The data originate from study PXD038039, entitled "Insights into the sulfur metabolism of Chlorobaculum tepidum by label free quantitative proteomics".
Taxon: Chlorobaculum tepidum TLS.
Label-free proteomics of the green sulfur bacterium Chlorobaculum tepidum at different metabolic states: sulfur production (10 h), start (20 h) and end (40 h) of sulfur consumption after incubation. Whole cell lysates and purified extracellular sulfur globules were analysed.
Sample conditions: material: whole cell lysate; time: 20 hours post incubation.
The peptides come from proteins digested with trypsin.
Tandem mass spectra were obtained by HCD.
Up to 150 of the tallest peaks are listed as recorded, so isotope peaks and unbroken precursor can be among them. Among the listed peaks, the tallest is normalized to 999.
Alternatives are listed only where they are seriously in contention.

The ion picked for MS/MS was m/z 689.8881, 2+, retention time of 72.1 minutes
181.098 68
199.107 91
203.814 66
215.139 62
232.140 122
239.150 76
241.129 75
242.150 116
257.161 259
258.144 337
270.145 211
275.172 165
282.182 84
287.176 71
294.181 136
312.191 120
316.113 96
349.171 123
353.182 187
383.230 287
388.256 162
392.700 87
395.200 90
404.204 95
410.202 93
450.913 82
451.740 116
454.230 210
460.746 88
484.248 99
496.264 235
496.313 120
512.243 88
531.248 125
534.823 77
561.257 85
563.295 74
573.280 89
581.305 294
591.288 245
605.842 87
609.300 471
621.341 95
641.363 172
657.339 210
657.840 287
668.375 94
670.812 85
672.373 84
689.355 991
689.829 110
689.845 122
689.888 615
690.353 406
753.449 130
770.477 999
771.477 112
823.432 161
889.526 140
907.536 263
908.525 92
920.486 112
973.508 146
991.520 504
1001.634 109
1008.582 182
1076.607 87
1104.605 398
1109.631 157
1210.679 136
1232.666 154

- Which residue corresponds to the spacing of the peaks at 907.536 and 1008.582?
  The observed gap, 101.046, agrees with the residue mass of threonine (T), 101.048.

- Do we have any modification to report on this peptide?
  No modification to report.

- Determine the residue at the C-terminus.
  K (lysine).

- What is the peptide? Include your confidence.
  PATTTHPTLALQK - 99%

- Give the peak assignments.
  275.172 is y2+, 388.256 is y3+, 770.477 is y7+, 907.536 is y8+, 1008.582 is y9+, 1109.631 is y10+, 1210.679 is y11+, 605.842 is y11++, 641.363 is y12++, 270.145 is b3+, 609.300 is b6+, 404.204 is b8++, 920.486 is b9+, 460.746 is b9++, 991.520 is b10+, 496.264 is b10++, 1104.605 is b11+, 1232.666 is b12+, 257.161 is y2-H2O+, 258.144 is y2-NH3+, 753.449 is y7-NH3+, 889.526 is y8-H2O+, 353.182 is b4-H2O+, 454.230 is b5-H2O+, 591.288 is b6-H2O+, 395.200 is b8-H2O++, 451.740 is b9-H2O++, 973.508 is b10-H2O+, 242.150 is a3+, 581.305 is a6+, 1076.607 is a11+, 689.888 is prec++, 181.098 is internal PT-H2O, 199.107 is internal PT, 215.139 is internal TL, 294.181 is internal PTL-H2O, 312.191 is internal PTL, 383.230 is internal PTLA, 496.313 is internal PTLAL, 771.477 is y7+ iso1

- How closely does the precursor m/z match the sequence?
  The mass error is 0.0 ppm, as the calculated m/z is 689.8881.